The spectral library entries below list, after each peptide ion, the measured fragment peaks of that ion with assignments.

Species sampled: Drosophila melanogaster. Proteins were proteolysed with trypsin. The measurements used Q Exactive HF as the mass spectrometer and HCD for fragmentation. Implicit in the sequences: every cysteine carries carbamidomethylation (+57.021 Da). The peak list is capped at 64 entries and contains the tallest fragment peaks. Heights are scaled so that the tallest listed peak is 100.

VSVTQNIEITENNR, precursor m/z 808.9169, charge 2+
136.076, 5%
159.113, 6% "a2"
169.098, 15% "b2-H2O"
171.113, 14%
175.119, 26% "y1"
185.165, 23%
187.108, 19% "b2"
201.123, 7% "internal-VT"
213.159, 23%
219.018, 27%
219.046, 39%
230.114, 25% "internal-TQ"
239.174, 4%
243.108, 4% "internal-QN"
261.157, 6%
268.164, 25% "b3-H2O"
284.197, 28%
288.154, 7% "internal-SVT"
344.157, 11% "internal-TQN"
345.221, 4%
387.225, 4% "b4"
398.200, 4%
403.205, 19% "y3"
424.548, 13%
497.285, 40%
532.249, 7% "y4"
534.243, 6%
589.757, 6%
612.304, 5% "b6-NH3"
633.296, 45% "y5"
638.322, 7%
688.817, 35%
715.387, 10%
746.381, 46% "y6"
773.240, 5%
778.831, 12%
790.829, 4%
791.341, 6%
799.841, 24%
800.337, 33%
826.444, 4%
857.407, 5% "y7-H2O"
858.391, 5% "y7-NH3"
875.421, 100% "y7"
877.422, 5%
988.505, 42% "y8"
1008.475, 7%
1015.464, 5%
1072.482, 13%
1085.524, 7% "y9-NH3"
1102.547, 60% "y9"
1171.549, 16%
1200.591, 4%
1212.585, 4% "y10-H2O"
1213.575, 13% "y10-NH3"
1230.604, 30% "y10"
1231.592, 12%
1235.542, 12%
1236.550, 12%
1275.639, 13%
1276.625, 11%
1331.665, 30% "y11"
1332.652, 16%
1430.712, 4% "y12"
Assignment confidence: 0.99

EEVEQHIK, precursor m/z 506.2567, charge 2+
70.066, 33%
72.081, 100% "imm(V)"
74.061, 15%
84.045, 27% "imm(E-H2O)"
84.081, 48% "imm(K-NH3)"
86.097, 24% "imm(L/I)"
102.055, 26% "a1"
110.071, 21% "imm(H)"
129.066, 8%
129.102, 48% "y1-H2O"
130.086, 40% "y1-NH3"
136.075, 25%
140.070, 8%
141.102, 15%
147.113, 62% "y1"
157.133, 14%
169.097, 14%
169.133, 22%
186.123, 14%
195.076, 19%
213.087, 22%
218.663, 11%
218.689, 21%
223.108, 11%
229.118, 11% "internal-EV"
231.097, 32% "a2"
233.132, 38%
235.145, 25%
241.082, 28% "b2-H2O"
248.160, 34%
251.150, 13% "internal-HI"
259.093, 27% "b2"
260.197, 20% "y2"
261.127, 13%
312.151, 12%
318.677, 9% "y5-H2O++"
332.165, 9%
340.150, 15% "b3-H2O"
373.209, 19%
377.156, 9% "internal-EQH-H2O"
377.216, 16% "y6++"
395.165, 18% "internal-EQH"
397.255, 30% "y3"
399.230, 25%
432.732, 9% "y7-H2O++"
434.220, 11%
444.244, 14%
462.230, 13%
494.234, 9% "internal-VEQH"
497.253, 30% "precursor-H2O++"
508.297, 17%
525.315, 17% "y4"
549.256, 13%
607.319, 9%
619.254, 12%
629.355, 9%
636.342, 17% "y5-H2O"
648.347, 11%
654.356, 51% "y5"
700.392, 9%
734.313, 8% "b6-H2O"
747.414, 23%
749.322, 10%
753.425, 31% "y6"
Assignment confidence: 0.99

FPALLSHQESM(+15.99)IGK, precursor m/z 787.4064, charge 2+
110.072, 41% "imm(H)"
120.081, 40% "imm(F)"
126.204, 9%
129.103, 61% "y1-H2O"
130.087, 29% "y1-NH3"
136.076, 32%
147.113, 47% "y1"
169.097, 41%
175.120, 14%
186.124, 25% "y2-H2O"
200.139, 9%
204.135, 69% "y2"
216.098, 13%
217.134, 43% "a2"
218.527, 10%
218.544, 98%
218.570, 100%
244.093, 28%
244.165, 14%
245.128, 55% "b2"
261.157, 28%
274.121, 10%
282.180, 65% "internal-PAL"
288.204, 24%
298.097, 24%
316.166, 66% "b3"
317.218, 24% "y3"
358.208, 38%
395.266, 23% "internal-PALL"
401.255, 42% "a4"
407.157, 23%
413.123, 12%
429.250, 40% "b4"
514.343, 11%
555.775, 14% "b10++"
663.260, 11%
680.317, 9%
681.873, 39% "y13-CH4SO++"
713.874, 42% "y13++"
719.366, 9%
755.406, 58% "precursor-CH4SO++"
758.422, 11%
778.900, 27% "precursor-NH3++"
779.884, 15%
799.435, 12%
815.439, 37%
881.453, 13% "y8-CH4SO"
912.513, 26%
945.445, 26% "y8"
968.480, 49% "y9-CH4SO"
974.479, 9%
978.501, 31%
1032.492, 52% "y9"
1081.567, 35% "y10-CH4SO"
1082.547, 10%
1141.547, 14%
1142.563, 15%
1145.567, 26% "y10"
1146.545, 14%
1194.629, 12%
1257.595, 9% "b11"
1258.629, 11% "y11"
1266.696, 10%
1370.667, 10% "b12"
Assignment confidence: 0.99